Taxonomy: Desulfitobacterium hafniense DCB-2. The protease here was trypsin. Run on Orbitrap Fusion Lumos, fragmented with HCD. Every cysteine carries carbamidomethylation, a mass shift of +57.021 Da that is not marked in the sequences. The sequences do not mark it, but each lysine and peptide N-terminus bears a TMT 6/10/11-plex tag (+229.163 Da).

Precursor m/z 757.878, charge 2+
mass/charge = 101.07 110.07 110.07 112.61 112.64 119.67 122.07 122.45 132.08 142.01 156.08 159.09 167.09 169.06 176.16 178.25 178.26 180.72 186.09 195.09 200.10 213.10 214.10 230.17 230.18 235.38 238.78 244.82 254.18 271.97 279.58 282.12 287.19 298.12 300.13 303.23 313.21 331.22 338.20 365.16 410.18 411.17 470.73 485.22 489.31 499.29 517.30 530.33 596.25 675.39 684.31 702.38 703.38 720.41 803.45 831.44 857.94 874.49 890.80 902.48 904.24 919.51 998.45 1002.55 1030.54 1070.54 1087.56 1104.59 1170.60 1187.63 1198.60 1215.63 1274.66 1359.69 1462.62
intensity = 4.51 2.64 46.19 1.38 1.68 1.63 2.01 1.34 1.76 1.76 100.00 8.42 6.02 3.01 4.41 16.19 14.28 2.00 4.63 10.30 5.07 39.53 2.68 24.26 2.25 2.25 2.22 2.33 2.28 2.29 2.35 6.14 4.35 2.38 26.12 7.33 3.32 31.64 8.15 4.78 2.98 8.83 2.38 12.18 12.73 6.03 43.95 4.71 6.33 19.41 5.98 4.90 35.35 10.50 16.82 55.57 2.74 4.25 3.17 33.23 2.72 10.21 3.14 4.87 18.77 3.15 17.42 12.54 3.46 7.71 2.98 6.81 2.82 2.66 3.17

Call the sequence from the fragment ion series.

The precursor at m/z 757.878, charge 2+, has a neutral mass of 1513.741 Da.

The y series is read from the C-terminus and starts from water plus a proton (19.018):
y1 156.08: +137.06 = H
y2 213.10: +57.02 = G
y3 300.13: +87.03 = S
y5 485.22: +185.09 = possibly A + N, or G + Q (order not shown)
y7 684.31: +199.09 = possibly A + Q (order not shown)
y9 998.45: +314.14 = possibly Q + W (order not shown)
Step from the final y ion to the whole peptide (MH+): 516.30 = possibly M + R, or T + W, after taking off the terminal +229.16 (order not shown)

Beginning at a proton (1.007), read the b ions from the N-terminus:
b1 331.22: +330.21 = T with the terminal +229.16
b2 517.30: +186.08 = W
b3 703.38: +186.08 = W
b4 831.44: +128.06 = Q
b5 902.48: +71.04 = A
b6 1030.54: +128.06 = Q
b7 1087.56: +57.02 = G
b8 1215.63: +128.07 = Q
End of the b ladder to MH+ - H2O: 281.11 = a gap (residues unknown)

For the matched peptide, TWWQAQGQSGH, the calculated mass is 1513.727 Da.

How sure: 99%
Identified fragments: {"Imm-Q": 101.07, "Imm-H": 110.07, "y1": 156.08, "Imm-W": 159.09, "internal-QG": 186.09, "y2-H2O": 195.09, "internal-QA": 200.10, "y2": 213.10, "tag ion": 230.17, "y3-H2O": 282.12, "y3": 300.13, "a1": 303.23, "b1": 331.22, "y4-H2O": 410.18, "y4-NH3": 411.17, "y5": 485.22, "a2": 489.31, "b2-H2O": 499.29, "b2": 517.30, "y6-NH3": 596.25, "a3": 675.39, "y7": 684.31, "b3": 703.38, "a4": 803.45, "b4": 831.44, "a5": 874.49, "b5": 902.48, "y9": 998.45, "a6": 1002.55, "b6": 1030.54, "b7-NH3": 1070.54, "b7": 1087.56, "a8": 1187.63, "b8-NH3": 1198.60, "b8": 1215.63}